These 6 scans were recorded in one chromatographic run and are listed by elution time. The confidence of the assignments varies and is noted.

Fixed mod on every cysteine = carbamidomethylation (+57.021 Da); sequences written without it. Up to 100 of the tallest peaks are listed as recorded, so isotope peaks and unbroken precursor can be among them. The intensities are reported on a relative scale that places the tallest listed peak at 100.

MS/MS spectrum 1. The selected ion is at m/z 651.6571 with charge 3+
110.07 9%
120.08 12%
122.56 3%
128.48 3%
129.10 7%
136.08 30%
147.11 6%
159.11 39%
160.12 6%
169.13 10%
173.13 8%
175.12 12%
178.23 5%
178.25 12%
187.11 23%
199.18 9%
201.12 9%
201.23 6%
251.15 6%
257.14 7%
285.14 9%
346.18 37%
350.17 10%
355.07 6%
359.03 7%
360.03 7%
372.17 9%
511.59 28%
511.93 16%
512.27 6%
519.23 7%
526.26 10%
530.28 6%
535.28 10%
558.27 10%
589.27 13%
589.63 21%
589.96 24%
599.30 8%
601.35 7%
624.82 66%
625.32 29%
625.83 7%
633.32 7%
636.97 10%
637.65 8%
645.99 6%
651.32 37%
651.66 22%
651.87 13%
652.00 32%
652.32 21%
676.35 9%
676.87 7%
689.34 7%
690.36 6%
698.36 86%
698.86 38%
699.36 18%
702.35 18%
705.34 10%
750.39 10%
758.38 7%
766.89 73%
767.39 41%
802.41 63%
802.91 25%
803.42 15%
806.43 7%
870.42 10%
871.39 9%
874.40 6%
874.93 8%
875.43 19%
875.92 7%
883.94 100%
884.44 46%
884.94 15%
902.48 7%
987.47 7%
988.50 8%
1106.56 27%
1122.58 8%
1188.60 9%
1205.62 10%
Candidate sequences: unidentified

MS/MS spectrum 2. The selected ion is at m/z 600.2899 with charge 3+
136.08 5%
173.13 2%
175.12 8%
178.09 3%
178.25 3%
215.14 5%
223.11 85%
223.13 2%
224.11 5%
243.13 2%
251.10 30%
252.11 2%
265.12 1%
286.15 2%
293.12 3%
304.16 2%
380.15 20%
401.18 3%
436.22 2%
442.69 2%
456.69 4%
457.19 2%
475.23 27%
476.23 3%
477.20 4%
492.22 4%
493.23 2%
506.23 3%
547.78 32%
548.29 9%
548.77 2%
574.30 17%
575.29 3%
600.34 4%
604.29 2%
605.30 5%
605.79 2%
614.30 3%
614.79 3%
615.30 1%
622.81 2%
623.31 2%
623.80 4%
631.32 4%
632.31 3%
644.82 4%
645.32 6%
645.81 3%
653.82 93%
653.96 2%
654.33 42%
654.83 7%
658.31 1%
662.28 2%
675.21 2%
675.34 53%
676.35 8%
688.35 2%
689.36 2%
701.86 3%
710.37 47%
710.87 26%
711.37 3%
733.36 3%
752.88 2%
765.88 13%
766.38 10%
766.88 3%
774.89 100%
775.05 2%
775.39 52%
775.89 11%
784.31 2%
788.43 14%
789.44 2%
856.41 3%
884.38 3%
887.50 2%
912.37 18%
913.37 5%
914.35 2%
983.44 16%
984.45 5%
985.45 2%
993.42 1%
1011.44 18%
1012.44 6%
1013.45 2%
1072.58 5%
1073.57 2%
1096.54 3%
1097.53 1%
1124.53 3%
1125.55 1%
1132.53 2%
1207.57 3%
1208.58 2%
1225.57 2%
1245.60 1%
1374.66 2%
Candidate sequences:
1) SYELPDGQVITVGNER with a sodium ion in place of a proton (+21.982 Da); the site is not settled (0.90)
Marked peaks: Y immonium (136.08) | y1 (175.12) | IT internal (215.14) | a2 (223.11) | a2 13C (224.11) | EL internal (243.13) | b2 (251.10) | b2 13C (252.11) | YE-CO internal (265.12) | y2-H2O (286.15) | YE internal (293.12) | y2 (304.16) | b3 (380.15) | y3-NH3 (401.18) | y4 (475.23) | y4 13C (476.23) | ELPD(+21.98) internal (477.20) | y5 (574.30) | y11(2+) (605.30) | y11(2+) 13C (605.79) | y12-H2O(2+) (644.82) | y12-NH3(2+) (645.32) | y12-NH3(2+) 13C (645.81) | y12(2+) (653.82) | y12(2+) 13C (654.33) | y12(2+) 13C2 (654.83) | y6-NH3 (658.31) | y6 (675.34) | y6 13C (676.35) | y13-NH3(2+) (701.86) | y13(2+) (710.37) | y13(2+) 13C (710.87) | y13(2+) 13C2 (711.37) | y14-H2O(2+) (765.88) | y14-H2O(2+) 13C (766.38) | y14-H2O(2+) 13C2 (766.88) | y14(2+) (774.89) | y14(2+) 13C (775.39) | y14(2+) 13C2 (775.89) | b7 (784.31) | y7 (788.43) | y7 13C (789.44) | y15(2+) (856.41) | a8 (884.38) | y8 (887.50) | b8 (912.37) | b8 13C (913.37) | a9 (983.44) | a9 13C (984.45) | a9 13C2 (985.45) | b9 (1011.44) | b9 13C (1012.44) | b9 13C2 (1013.45) | y10 (1072.58) | a10 (1096.54) | a10 13C (1097.53) | b10 (1124.53) | b11-H2O (1207.57) | b11 (1225.57)

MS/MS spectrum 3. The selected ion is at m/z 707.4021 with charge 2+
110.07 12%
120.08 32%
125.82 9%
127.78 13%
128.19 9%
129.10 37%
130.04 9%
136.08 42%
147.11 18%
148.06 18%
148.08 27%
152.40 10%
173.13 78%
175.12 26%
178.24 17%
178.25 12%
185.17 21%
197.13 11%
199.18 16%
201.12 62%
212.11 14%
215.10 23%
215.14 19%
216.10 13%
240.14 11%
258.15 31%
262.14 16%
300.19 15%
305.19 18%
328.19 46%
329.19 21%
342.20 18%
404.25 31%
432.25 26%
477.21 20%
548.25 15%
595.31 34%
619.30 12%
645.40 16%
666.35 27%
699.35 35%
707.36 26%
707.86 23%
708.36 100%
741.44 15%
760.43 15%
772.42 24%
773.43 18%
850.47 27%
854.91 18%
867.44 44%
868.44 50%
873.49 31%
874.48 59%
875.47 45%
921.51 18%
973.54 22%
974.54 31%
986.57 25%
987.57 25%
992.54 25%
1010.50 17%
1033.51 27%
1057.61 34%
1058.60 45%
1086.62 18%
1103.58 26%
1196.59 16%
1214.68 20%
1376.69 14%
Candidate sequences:
1) VDILVNN(+0.98)AGIVTGK (0.95)
Marked peaks: y1-H2O (129.10) | y1 (147.11) | b2 (215.10) | a3 (300.19) | y3 (305.19) | b3 (328.19) | y4 (404.25) | y7 (645.40) | y8 (760.43) | y9 (874.48) | y10 (973.54) | b10-H2O (992.54) | y11 (1086.62)

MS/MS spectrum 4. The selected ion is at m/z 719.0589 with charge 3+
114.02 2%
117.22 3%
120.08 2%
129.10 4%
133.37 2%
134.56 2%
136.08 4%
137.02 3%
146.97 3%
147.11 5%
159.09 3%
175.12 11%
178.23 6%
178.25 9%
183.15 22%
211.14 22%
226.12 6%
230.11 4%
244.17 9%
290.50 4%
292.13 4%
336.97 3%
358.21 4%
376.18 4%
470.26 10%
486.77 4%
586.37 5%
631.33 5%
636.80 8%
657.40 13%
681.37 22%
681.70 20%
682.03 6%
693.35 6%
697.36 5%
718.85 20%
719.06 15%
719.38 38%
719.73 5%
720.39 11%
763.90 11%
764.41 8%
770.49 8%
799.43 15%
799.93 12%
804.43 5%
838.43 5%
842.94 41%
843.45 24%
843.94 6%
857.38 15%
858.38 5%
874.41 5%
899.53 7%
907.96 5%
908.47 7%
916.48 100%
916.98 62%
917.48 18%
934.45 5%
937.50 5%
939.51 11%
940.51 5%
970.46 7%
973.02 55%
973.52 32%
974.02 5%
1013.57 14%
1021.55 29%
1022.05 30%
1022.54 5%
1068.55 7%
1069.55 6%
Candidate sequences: unknown

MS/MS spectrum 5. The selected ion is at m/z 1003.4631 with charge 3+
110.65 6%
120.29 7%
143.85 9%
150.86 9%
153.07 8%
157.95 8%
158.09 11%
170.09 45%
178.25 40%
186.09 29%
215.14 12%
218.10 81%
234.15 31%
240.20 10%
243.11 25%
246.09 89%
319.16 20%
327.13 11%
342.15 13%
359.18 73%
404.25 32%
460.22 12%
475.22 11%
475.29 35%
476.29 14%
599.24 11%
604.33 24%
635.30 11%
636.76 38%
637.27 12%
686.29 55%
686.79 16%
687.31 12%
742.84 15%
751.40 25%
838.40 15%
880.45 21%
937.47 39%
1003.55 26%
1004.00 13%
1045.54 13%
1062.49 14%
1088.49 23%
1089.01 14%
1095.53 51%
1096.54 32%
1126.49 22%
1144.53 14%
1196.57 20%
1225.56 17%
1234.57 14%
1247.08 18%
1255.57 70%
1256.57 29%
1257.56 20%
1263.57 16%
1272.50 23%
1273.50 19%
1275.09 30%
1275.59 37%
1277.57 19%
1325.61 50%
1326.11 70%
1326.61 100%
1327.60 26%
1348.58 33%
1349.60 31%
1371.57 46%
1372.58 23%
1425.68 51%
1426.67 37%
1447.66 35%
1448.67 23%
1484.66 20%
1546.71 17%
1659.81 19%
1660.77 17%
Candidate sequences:
1) NMITGTSQADCAVLVVACGTGEFEAGISK and a sodium ion in place of a proton (+21.982 Da), position not fixed by the fragments (0.90)
Marked peaks: IT internal (215.14) | a2 (218.10) | y2 (234.15) | b2 (246.09) | b3-NH3 (342.15) | b3 (359.18) | y4 (404.25) | b4 (460.22) | y5 (475.29) | y5 13C (476.29) | y6 (604.33) | b7-H2O (687.31) | y7 (751.40) | y8 (880.45) | y9 (937.47) | y11 (1095.53) | y11 13C (1096.54) | y12 (1255.57) | y12 13C (1256.57) | b12 (1272.50) | b12 13C (1273.50) | y25(2+) (1275.09) | y25(2+) 13C (1275.59) | y26(2+) (1325.61) | y26(2+) 13C (1326.11) | y26(2+) 13C2 (1326.61) | b13 (1371.57) | b13 13C (1372.58) | y14 (1425.68) | y28(2+) (1447.66) | b14 (1484.66)

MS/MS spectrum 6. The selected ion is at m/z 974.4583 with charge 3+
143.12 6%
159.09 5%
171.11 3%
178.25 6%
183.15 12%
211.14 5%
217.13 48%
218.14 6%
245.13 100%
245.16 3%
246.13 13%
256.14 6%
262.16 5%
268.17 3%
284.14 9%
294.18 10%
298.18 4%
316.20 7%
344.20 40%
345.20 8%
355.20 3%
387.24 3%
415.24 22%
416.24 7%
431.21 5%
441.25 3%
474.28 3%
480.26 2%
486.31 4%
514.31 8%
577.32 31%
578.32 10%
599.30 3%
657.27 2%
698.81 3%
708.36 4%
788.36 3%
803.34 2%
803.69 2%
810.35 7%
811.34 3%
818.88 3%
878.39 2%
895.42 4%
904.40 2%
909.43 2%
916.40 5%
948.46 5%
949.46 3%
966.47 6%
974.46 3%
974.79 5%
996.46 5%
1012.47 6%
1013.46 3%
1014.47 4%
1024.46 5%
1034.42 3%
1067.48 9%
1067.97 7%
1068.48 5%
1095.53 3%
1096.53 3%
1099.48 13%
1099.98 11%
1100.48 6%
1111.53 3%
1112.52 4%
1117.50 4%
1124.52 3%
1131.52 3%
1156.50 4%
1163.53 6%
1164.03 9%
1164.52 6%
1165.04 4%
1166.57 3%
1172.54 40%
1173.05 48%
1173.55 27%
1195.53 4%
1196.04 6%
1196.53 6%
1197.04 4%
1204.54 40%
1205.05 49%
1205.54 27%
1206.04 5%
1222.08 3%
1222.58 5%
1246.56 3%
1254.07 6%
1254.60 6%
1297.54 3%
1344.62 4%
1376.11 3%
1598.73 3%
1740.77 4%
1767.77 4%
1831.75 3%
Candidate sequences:
1) AVPFVPISGFNGDNM(+15.99)LEVSSNMPWFK with a sodium ion in place of a proton (+21.982 Da); the site is not settled (0.90)
Marked peaks: a2 (143.12) | W immonium (159.09) | b2 (171.11) | b3 (268.17) | y2 (294.18) | PIS internal (298.18) | VPF internal (344.20) | VPF internal 13C (345.20) | a4 (387.24) | b4 (415.24) | b4 13C (416.24) | PWF internal (431.21) | PFVP internal (441.25) | y3 (480.26) | a5 (486.31) | b5 (514.31) | y4 (577.32) | y4 13C (578.32) | y5 (708.36) | y7 (909.43) | parent(3+) (974.46) | parent(3+) 13C (974.79) | y8 (996.46) | y9 (1095.53) | y9 13C (1096.53) | y19(2+) (1099.48) | y19(2+) 13C (1099.98) | y19(2+) 13C2 (1100.48) | y21-CH4SO(2+) (1172.54) | y21-CH4SO(2+) 13C (1173.05) | y21-CH4SO(2+) 13C2 (1173.55) | y21-H2O(2+) (1195.53) | y21-H2O(2+) 13C (1196.04) | y21-H2O(2+) 13C2 (1196.53) | y21-H2O(2+) 13C3 (1197.04) | y21(2+) (1204.54) | y21(2+) 13C (1205.05) | y21(2+) 13C2 (1205.54) | y21(2+) 13C3 (1206.04) | y22-CH4SO(2+) (1222.08) | y22-CH4SO(2+) 13C (1222.58) | y10 (1246.56) | y22(2+) (1254.07)

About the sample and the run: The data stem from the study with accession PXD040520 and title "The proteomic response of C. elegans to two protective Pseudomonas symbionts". Organism(s): Caenorhabditis elegans. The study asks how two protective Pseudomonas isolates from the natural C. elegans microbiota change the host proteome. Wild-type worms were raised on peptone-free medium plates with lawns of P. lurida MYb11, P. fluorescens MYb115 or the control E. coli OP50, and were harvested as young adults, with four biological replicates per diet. The sample: material: whole body; genotype: wild type; treatment: Pseudomonas lurida MYb11; time: 12 h post L4 (young adult); medium: peptone-free medium plates. The proteins had been digested by trypsin. The spectra come from Orbitrap Fusion Lumos, and fragmentation was by HCD.